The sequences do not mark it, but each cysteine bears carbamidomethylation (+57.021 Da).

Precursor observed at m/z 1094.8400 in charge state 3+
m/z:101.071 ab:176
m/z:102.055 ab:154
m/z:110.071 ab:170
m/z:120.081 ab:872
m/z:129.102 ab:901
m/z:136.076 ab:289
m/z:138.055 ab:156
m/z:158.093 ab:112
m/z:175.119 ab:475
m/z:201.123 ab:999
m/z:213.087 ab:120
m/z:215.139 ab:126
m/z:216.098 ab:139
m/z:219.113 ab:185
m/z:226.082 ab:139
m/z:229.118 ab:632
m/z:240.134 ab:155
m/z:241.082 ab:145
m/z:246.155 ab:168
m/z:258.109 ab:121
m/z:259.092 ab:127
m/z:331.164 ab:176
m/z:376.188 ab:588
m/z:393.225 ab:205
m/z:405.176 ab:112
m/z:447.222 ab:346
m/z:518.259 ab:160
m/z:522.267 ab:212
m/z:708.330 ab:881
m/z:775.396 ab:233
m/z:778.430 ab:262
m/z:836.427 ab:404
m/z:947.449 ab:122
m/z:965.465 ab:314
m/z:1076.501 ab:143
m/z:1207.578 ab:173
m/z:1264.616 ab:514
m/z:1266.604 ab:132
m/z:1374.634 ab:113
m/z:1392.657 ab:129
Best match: DIFAAKELENEENQEEQGLEEKGEEFAR via the M+1 peak
Est. probability: 70%
Also possible: DIFAAKELENEEN(deam)QEEQGLEEKGEEFAR 5%; DIFAAKELEN(deam)EENQEEQGLEEKGEEFAR 5%
From protein: Protein NOXP20 (FAM114A1, Q8IWE2)
Protein positions: 340-367
Observed mass: 3281.498 Da (M+1 peak)
Annotation for the first candidate:
  101.071 immonium Q
  102.055 immonium E
  120.081 immonium F
  158.093 y1-NH3
  175.119 y1
  201.123 a2
  219.113 internal FA
  229.118 b2
  241.082 internal EE-H2O
  246.155 y2
  258.109 internal QE
  259.092 internal EE
  376.188 b3
  393.225 y3
  447.222 b4
  518.259 b5
  522.267 y4
  708.330 y6
  775.396 b7
  836.427 y7
  947.449 y8-H2O
  965.465 y8
  1076.501 y9-H2O
  1264.616 y11
  1392.657 y12

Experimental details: Species sampled: Homo sapiens. Sample details: material: primary fibroblasts; treatment: untreated control; extract: cytoplasmic fraction; method: LC-MS/MS data-dependent, Q Exactive, label-free. For digestion, trypsin was used. Frag. method: HCD.